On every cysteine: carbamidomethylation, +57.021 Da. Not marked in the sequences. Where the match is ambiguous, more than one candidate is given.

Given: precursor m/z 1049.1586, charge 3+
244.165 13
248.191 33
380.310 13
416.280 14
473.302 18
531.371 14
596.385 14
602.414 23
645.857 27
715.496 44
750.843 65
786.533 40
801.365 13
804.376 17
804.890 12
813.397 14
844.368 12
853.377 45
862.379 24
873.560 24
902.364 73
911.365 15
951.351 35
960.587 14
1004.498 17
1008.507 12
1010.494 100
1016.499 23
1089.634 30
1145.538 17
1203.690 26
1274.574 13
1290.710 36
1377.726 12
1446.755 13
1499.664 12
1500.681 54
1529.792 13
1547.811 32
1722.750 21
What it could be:
* R(+6)LAALALASSENSSST(ph)PEECEEMSEK(+4)PK(+4) (0.55)
* R(+6)LAALALASSENSSS(ph)TPEECEEMSEK(+4)PK(+4) (0.35)
* R(+6)LAALALASSENSS(ph)STPEECEEMSEK(+4)PK(+4) (0.10)
Protein: Nucleolar protein 56 (NOP56, O00567)
Protein positions: 453-480
Annotation under the best match:
248.191  y2
380.310  y3
531.371  b5
596.385  y5
602.414  b6
645.857  b13++
715.496  b7
750.843  y12++
786.533  b8
873.560  b9
960.587  b10
1016.499  precursor-H3PO4+++
1089.634  b11
1145.538  y9
1203.690  b12
1274.574  y10
1290.710  b13
1377.726  b14
1446.755  b15-H2O
1500.681  y12
1547.811  b16-H3PO4

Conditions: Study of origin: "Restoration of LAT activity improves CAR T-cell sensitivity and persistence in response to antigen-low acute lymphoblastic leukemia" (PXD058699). The biological source of the sample is Homo sapiens. The sample: strain: Jurkat (CD22BBz CAR clone) co-incubated with NALM6; material: cells; time: 15 min co-incubation; extract: phosphopeptides (TiO2 and Fe-NTA enrichment); fraction: high pH fraction 5. Proteins were cut into peptides with trypsin. The fragmentation method was HCD, and the measurements were made on Q Exactive HF-X.